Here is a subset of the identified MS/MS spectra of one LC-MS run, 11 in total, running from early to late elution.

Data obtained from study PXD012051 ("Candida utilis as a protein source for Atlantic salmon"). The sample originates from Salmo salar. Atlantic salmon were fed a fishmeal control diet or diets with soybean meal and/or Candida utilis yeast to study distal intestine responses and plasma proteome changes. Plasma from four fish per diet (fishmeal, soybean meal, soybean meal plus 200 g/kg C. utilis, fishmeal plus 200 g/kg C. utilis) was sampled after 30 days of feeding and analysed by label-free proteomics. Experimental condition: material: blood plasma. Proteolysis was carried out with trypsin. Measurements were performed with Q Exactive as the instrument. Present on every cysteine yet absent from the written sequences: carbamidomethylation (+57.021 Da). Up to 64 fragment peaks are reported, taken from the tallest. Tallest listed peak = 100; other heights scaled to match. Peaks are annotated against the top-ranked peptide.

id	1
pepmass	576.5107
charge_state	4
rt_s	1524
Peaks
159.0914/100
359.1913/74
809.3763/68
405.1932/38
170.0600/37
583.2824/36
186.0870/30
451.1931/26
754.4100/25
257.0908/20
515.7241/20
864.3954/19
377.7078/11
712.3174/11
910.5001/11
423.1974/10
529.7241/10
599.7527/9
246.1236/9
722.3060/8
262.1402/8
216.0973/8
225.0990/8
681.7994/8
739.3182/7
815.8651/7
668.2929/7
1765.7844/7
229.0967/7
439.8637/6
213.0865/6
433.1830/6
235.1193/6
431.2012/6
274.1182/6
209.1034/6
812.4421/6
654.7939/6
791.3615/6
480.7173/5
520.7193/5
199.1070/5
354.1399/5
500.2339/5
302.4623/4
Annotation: y2 +DK 262.1402; y3 +P 359.1913; y5 +SH 583.2824; y6 +E 712.3174; y7 +P 809.3763; y7(2+) 405.1932; y14(2+) 815.8651; y15(2+) +P 864.3954; b2 +WS 274.1182; y7-18 791.3615; b9-17(2+) 529.7241; b12-18(2+) 681.7994; b13-17(2+) 739.3182; a2 246.1236; int. HA 209.1034; int. PD 213.0865; int. SQ 216.0973; int. SH 225.0990; int. PH 235.1193; int. ESH 354.1399; int. PESH 451.1931; int. PHQH 500.2339; W immonium 159.0914
Interpretation: WSSQSPHQHASFNPESHPDK
How sure: 90%
Close rivals: none
Monoisotopic mass: 2302.0152 Da
Cleavages seen: 8 of 19
Taxon: Salmo salar
Observed mass: 2302.014 Da

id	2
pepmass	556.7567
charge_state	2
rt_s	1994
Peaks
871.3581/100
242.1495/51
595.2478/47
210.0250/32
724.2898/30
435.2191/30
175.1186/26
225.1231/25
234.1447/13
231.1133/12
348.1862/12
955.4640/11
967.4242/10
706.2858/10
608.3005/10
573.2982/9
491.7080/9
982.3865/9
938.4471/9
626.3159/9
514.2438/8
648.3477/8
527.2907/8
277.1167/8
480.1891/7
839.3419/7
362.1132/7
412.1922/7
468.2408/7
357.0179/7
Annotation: y2 +SK 234.1447; y3 +N 348.1862; y4 +S 435.2191; y5 +C 595.2478; y6 +E 724.2898; y7 +F 871.3581; b2 +LQ 242.1495; y6-18 706.2858; y8-17 982.3865; b2-17 225.1231; int. FE 277.1167; int. CSN 362.1132
Interpretation: LQFECSNSK
How sure: 99%
Close rivals: none
Monoisotopic mass: 1111.4968 Da
Cleavages seen: 6 of 8
Taxon: Salmo salar
Observed mass: 1111.499 Da

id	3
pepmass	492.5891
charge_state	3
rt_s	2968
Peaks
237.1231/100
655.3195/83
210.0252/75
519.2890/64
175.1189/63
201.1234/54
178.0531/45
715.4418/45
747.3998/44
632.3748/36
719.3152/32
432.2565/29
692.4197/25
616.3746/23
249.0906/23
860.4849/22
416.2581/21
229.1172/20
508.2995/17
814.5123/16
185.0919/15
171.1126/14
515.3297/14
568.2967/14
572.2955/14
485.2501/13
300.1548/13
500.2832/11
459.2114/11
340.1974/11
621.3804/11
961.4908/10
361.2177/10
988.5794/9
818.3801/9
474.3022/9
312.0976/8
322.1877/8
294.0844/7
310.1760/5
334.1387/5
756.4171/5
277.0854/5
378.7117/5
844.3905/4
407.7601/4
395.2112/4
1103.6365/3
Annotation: y1 +R 175.1189; y4 +GSL 432.2565; y5 +S 519.2890; y6 +L 632.3748; y7 +D 747.3998; y8 +L 860.4849; y9 +K 988.5794; b2 +M(ox)E 277.0854; b7 844.3905; a2 249.0906; int. PNK 340.1974
Interpretation: M(ox)EPNKLDLSGSLR
How sure: 99%
Close rivals: none
Monoisotopic mass: 1474.7450 Da
Cleavages seen: 8 of 12
Taxon: Salmo salar
Observed mass: 1474.745 Da

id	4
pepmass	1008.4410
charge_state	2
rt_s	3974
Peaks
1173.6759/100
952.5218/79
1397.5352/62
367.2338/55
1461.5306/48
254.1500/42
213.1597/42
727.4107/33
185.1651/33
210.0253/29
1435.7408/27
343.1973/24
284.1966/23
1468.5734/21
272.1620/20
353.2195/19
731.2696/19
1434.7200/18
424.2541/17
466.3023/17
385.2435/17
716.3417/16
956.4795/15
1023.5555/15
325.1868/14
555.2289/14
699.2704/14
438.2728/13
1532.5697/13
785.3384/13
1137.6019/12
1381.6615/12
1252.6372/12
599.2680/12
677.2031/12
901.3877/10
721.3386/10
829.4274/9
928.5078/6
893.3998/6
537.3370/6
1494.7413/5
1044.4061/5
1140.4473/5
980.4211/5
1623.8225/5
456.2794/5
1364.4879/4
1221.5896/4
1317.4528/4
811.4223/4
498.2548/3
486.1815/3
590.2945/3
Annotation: y4 555.2289; y6 +MV 785.3384; y9 +SGD 1044.4061; y11 +CC 1364.4879; y12 +P 1461.5306; y12(2+) 731.2696; y13 +A 1532.5697; b2 +IV 213.1597; b3 +A 284.1966; b4 +T 385.2435; y5-64 590.2945; y6-64 721.3386; y9-64 980.4211; y10-64 1140.4473; y12-64 1397.5352; y12-64(2+) 699.2704; y13-64 1468.5734; b4-18 367.2338; b5-18 466.3023; b6-18 537.3370; a2 185.1651; int. VAT-18 254.1500; int. VAT 272.1620; int. ATVA 343.1973; int. PCCSGD 677.2031
Interpretation: IVATVAPCCSGDMVTCM(ox)K
How sure: 98%
Close rivals: none
Monoisotopic mass: 2014.8654 Da
Cleavages seen: 9 of 17
Observed mass: 2014.867 Da

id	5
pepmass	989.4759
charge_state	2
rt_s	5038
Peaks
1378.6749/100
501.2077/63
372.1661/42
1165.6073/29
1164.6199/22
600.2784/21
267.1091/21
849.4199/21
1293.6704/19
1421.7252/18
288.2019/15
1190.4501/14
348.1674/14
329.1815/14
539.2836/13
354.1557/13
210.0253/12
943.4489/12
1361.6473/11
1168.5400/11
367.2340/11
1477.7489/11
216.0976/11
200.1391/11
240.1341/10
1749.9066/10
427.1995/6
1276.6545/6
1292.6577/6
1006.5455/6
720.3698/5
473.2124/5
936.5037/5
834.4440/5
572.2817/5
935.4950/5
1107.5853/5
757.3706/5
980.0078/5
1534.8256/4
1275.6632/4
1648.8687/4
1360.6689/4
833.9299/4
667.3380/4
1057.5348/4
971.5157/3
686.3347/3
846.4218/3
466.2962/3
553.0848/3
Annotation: y7 849.4199; y10 +GFD 1168.5400; y12 +PL 1378.6749; y13 +V 1477.7489; b3 +AYH 372.1661; b4 +E 501.2077; b5 +V 600.2784; y12-18 1360.6689; y12-17 1361.6473; b3-18 354.1557; a4 473.2124; a5 572.2817; int. HE 267.1091; int. VPLG 367.2340
Interpretation: AYHEVPLGFDTLQNSMR
How sure: 90%
Close rivals: none
Monoisotopic mass: 1976.9414 Da
Cleavages seen: 5 of 16
Taxon: Salmo salar
Observed mass: 1976.937 Da

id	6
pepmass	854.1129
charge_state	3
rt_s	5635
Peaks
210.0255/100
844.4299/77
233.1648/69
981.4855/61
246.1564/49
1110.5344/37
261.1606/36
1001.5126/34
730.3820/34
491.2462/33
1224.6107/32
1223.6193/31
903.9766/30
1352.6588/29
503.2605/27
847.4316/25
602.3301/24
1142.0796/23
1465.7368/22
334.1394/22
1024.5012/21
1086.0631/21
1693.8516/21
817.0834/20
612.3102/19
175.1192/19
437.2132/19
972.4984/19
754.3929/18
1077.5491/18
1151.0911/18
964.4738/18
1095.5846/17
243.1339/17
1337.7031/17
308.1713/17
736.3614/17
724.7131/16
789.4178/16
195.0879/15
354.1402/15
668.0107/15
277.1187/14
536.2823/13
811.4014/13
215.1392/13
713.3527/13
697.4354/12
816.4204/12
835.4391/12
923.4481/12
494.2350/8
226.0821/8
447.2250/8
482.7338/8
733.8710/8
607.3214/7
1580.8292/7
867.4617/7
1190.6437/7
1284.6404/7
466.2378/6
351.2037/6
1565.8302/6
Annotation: y1 +R 175.1192; y2 +A 246.1564; y4 +QE 503.2605; y5 +V 602.3301; y6 +Q 730.3820; y7 +N 844.4299; y8 +H 981.4855; y8(2+) 491.2462; y9 +E 1110.5344; y10 +L 1223.6193; y10(2+) 612.3102; y11 +E 1352.6588; y12 +L 1465.7368; y14 +EV 1693.8516; y14(2+) 847.4316; y15(2+) +L 903.9766; y16(2+) +H 972.4984; y19(2+) +GLG 1086.0631; y21(3+) +FE 816.4204; b2 +IF 261.1606; b4 +EG 447.2250; b7 +LGH 754.3929; b8 +L 867.4617; b10 +EV 1095.5846; b12 +LE 1337.7031; y6-17 713.3527; y8-17 964.4738; y8-17(2+) 482.7338; y19-17(2+) 1077.5491; y20-17(2+) 1142.0796; b11-18 1190.6437; a2 233.1648; int. GH 195.0879; int. LE-28 215.1392; int. LE 243.1339; int. FE 277.1187; int. LGH 308.1713; int. FEG 334.1394; int. GHLE 437.2132; int. LEHN 494.2350
Interpretation: IFEGLGHLEVLELEHNQVQEAR
How sure: 99%
Close rivals: none
Monoisotopic mass: 2559.3082 Da
Cleavages seen: 18 of 21
Observed mass: 2559.317 Da

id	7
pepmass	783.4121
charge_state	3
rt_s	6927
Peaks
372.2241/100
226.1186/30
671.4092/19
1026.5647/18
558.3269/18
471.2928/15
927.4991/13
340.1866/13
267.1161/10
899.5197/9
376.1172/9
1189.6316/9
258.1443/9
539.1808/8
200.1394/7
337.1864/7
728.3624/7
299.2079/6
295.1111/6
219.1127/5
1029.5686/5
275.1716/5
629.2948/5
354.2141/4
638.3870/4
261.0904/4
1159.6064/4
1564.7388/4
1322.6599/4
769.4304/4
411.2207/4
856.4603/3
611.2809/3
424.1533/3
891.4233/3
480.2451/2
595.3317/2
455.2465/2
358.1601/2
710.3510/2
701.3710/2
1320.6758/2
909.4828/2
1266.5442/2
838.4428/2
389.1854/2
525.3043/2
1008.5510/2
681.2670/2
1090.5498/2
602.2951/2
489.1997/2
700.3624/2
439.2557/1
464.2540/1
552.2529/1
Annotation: y2 +QK 275.1716; y3 +P 372.2241; y4 +V 471.2928; y5 +S 558.3269; y6 +L 671.4092; y8 +DI 899.5197; y10 +ME 1159.6064; y11 +Y 1322.6599; b2 +AK 200.1394; b3 +V 299.2079; b5 +PE 525.3043; b6 +I 638.3870; b7 +M 769.4304; b8 +S 856.4603; b9 +A 927.4991; b9(2+) 464.2540; b10 +V 1026.5647; b11 +Y 1189.6316; b12 +M 1320.6758; b14 +ED 1564.7388; y2-17 258.1443; y3-18 354.2141; b8-18 838.4428; b9-18 909.4828; b9-18(2+) 455.2465; b10-18 1008.5510; int. PQ 226.1186; int. ME 261.0904; int. YM-28 267.1161; int. YM 295.1111; int. PEI 340.1866; int. EDI 358.1601; int. MED 376.1172; int. MSAV 389.1854; int. YME 424.1533; int. VPEI 439.2557; int. MEDI 489.1997; int. YMED 539.1808; int. PEIMSA 629.2948
Interpretation: AKVPEIMSAVYMEDILSVPQK
How sure: 99%
Close rivals: none
Monoisotopic mass: 2347.2167 Da
Cleavages seen: 17 of 20
Taxon: Salmo salar
Observed mass: 2347.214 Da

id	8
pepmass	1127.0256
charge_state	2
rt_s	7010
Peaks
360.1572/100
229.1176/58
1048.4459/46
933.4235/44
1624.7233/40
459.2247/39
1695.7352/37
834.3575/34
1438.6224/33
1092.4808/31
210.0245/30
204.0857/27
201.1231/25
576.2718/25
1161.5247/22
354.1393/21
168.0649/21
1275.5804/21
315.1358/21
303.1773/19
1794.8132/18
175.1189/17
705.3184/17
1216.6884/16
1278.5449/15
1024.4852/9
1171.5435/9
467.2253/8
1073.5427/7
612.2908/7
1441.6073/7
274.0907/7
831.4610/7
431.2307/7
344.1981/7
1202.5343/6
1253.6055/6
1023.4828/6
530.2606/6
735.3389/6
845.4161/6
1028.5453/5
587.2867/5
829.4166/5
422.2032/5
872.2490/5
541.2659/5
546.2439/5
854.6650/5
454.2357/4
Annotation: y1 +R 175.1189; y2 +Q 303.1773; y5 +GSE 576.2718; y6 +E 705.3184; y7 +E 834.3575; y8 +V 933.4235; y9 +D 1048.4459; y10 +I 1161.5247; y11 +N 1275.5804; y12 +Y 1438.6224; y14 +GE 1624.7233; y15 +A 1695.7352; y16 +V 1794.8132; b2 +DL 229.1176; b3 +M 360.1572; b4 +V 459.2247; a2 201.1231; a4 431.2307; int. LMV 344.1981
Interpretation: DLMVVAGEYNIDVEEGSEQR
How sure: 99%
Close rivals: none
Monoisotopic mass: 2252.0267 Da
Cleavages seen: 15 of 19
Taxon: Salmo salar
Observed mass: 2252.037 Da

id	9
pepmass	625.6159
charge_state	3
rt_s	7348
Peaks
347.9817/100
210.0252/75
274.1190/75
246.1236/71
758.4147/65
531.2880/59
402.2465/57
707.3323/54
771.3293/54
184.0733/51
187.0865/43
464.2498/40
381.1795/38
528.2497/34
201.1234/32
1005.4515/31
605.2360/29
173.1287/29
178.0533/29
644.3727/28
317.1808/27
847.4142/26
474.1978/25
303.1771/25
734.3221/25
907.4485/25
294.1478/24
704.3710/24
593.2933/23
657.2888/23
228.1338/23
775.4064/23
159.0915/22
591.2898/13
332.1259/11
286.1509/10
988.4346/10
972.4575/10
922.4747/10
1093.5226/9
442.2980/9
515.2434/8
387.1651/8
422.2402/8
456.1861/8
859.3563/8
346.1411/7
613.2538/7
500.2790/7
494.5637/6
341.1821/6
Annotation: y2 +M(ox)K 294.1478; y3 +S 381.1795; y4 +F 528.2497; y5 +E 657.2888; y6 +N 771.3293; b2 +SW 274.1190; b4 +EA 474.1978; b5 +M 605.2360; y3-64 317.1808; y4-64 464.2498; y5-64 593.2933; y6-64 707.3323; y8-64 907.4485; b4-18 456.1861; a2 246.1236; int. EAM 332.1259; int. WEA 387.1651; W immonium 159.0915
Interpretation: SWEAMLGESLNEFSM(ox)K
How sure: 99%
Close rivals: none
Monoisotopic mass: 1873.8226 Da
Cleavages seen: 8 of 15
Taxon: Salmo salar
Observed mass: 1873.826 Da

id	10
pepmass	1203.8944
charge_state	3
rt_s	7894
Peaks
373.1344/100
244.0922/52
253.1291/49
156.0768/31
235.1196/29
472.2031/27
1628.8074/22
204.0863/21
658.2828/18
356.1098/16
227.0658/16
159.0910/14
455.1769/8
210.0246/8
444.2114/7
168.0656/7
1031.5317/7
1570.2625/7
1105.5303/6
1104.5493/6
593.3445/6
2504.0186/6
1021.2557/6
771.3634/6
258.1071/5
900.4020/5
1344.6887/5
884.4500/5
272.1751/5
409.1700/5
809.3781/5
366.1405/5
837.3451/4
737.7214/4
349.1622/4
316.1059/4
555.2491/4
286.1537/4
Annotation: y1 +H 156.0768; y2 +P 253.1291; y5 +LLN 593.3445; y8 +SGF 884.4500; y9 +F 1031.5317; y15 1628.8074; b2 +DQ 244.0922; b3 +E 373.1344; b4 +V 472.2031; b5 +W 658.2828; b6 +L 771.3634; b7 +E 900.4020; y2-18 235.1196; y3-18 349.1622; b2-17 227.0658; b3-17 356.1098; b4-17 455.1769; a4 444.2114; int. QE 258.1071; int. VW 286.1537; W immonium 159.0910
Interpretation: DQEVWLETNDYNGMTGKPEGNSLFSGFLLNPH
How sure: 90%
Close rivals: none
Monoisotopic mass: 3608.6518 Da
Cleavages seen: 12 of 31
Taxon: Salmo salar
Observed mass: 3608.661 Da

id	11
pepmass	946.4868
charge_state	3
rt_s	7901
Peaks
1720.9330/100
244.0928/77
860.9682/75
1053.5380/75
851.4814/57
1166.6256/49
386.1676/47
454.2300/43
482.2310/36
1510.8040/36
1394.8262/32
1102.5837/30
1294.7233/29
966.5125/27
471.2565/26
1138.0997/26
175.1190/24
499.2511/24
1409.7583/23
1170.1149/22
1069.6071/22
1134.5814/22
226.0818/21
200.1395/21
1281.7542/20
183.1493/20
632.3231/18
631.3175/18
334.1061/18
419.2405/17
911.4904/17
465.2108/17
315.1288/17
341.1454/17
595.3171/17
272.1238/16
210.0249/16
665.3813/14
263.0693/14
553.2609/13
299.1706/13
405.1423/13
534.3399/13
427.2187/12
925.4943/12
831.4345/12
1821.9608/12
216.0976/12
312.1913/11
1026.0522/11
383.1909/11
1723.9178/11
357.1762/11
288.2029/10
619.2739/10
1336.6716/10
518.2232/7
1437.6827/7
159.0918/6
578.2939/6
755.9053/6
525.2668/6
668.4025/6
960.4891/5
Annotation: y1 +R 175.1190; y2 +L 288.2029; y4 +FV 534.3399; y5 +M 665.3813; y7 +SV 851.4814; y8 +D 966.5125; y9 +S 1053.5380; y10 +L 1166.6256; y11 +K 1294.7233; y12 +D 1409.7583; y13 +T 1510.8040; y13(2+) 755.9053; y15 +PI 1720.9330; y15(2+) 860.9682; y16 +T 1821.9608; y16(2+) 911.4904; y20(2+) 1134.5814; y21(2+) +A 1170.1149; b3 +AAE 272.1238; b4 +N 386.1676; b5 +I 499.2511; y20-64(2+) 1102.5837; y21-64(2+) 1138.0997; b5-17 482.2310; b6-17 553.2609; a5 471.2565; int. EN-28 216.0976; int. EN-18 226.0818; int. EN 244.0928; int. M(ox)D 263.0693; int. NIA 299.1706; int. LTP 312.1913; int. AEN 315.1288; int. AM(ox)D 334.1061; int. ENI 357.1762; int. AAM(ox)D 405.1423; int. DLTP 427.2187; int. PITDKL 668.4025
Interpretation: AAENIAAM(ox)DLTPITDKLSDSVMFVLR
How sure: 99%
Close rivals: none
Monoisotopic mass: 2836.4351 Da
Cleavages seen: 17 of 25
Taxon: Salmo salar
Observed mass: 2836.439 Da